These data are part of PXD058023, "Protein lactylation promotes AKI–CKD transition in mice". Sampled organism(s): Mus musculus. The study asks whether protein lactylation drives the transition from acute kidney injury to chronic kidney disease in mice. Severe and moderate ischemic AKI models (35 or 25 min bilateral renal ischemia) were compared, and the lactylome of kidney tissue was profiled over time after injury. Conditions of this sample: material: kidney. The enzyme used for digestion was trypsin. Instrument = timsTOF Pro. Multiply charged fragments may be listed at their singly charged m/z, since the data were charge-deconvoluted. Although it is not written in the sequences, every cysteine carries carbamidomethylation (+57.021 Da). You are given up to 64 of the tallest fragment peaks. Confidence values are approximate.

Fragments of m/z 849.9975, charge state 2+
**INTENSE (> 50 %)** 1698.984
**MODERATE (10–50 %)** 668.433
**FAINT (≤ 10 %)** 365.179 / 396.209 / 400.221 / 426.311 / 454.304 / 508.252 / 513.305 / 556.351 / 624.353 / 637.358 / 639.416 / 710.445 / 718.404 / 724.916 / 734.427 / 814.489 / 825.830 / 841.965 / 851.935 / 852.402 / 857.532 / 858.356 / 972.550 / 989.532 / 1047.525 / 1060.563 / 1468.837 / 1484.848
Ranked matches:
  TIQGLK[+86.0368]DFAPGKPLK - probable, 90%
PTMs: hydroxyisobutyrylation on K6
Elemental formula: C79H131N19O22
Precursor error: +5.2 ppm
Share of listed intensity explained: 76%
Cleavages seen: 7 of 14
Source protein: Aconitate hydratase, mitochondrial (Aco2, Q99KI0)
Position in protein: 725-739
Taxon: Mus musculus
Peptide ends: one end was not made by the enzyme
Assignments: 639.42 = y6, 710.45 = y7, 857.53 = y8, 972.55 = y9, 1484.85 = y13, 400.22 = b4, 513.31 = b5, 989.53 = b8, 1060.56 = b9, 734.43 = y13-NH3^2, 1698.98 = precursor